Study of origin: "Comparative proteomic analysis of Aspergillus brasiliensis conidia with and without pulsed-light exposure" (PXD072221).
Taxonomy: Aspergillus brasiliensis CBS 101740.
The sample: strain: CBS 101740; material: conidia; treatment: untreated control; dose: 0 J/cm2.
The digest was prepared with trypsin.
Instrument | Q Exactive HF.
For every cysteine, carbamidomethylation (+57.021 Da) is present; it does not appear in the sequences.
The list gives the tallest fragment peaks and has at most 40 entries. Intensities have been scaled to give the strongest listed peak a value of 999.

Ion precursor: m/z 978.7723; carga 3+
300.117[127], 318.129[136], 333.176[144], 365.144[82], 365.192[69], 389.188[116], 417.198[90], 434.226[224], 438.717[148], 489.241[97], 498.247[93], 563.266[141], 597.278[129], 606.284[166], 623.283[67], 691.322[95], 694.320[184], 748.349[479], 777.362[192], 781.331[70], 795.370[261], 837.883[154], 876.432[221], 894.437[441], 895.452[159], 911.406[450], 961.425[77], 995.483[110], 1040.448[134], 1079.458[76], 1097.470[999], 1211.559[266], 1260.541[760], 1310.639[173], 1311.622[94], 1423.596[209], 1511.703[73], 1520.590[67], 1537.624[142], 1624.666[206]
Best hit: AVGHSGNATVTTDVSNYYGEYGQETGEK
Assignment confidence: very high
Runners-up: none
Mass error: -0.0 ppm; Matched intensity: 94%; Bond coverage: 19 of 27; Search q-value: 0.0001; Taxon: Aspergillus brasiliensis; Measured neutral mass: 2933.295 Da
Peak labels:
mz,ion
300.117,internal TTD-18
318.129,internal TTD
333.176,y3
365.144,internal SNY
365.192,b4
389.188,b9-18^2+
417.198,y4-17
434.226,y4
438.717,b10-18^2+
489.241,b11-18^2+
498.247,b11^2+
563.266,y5
597.278,b13-18^2+
606.284,b13^2+
623.283,b7
691.322,y6
694.320,b8
748.349,y7
777.362,b9-18
795.370,b9
837.883,b17^2+
876.432,b10-18
894.437,b10
911.406,y8
995.483,b11
1040.448,y9
1079.458,y10-18
1097.470,y10
1211.559,b13
1260.541,y11
1310.639,b14
1423.596,y12
1511.703,b16
1537.624,y13
1624.666,y14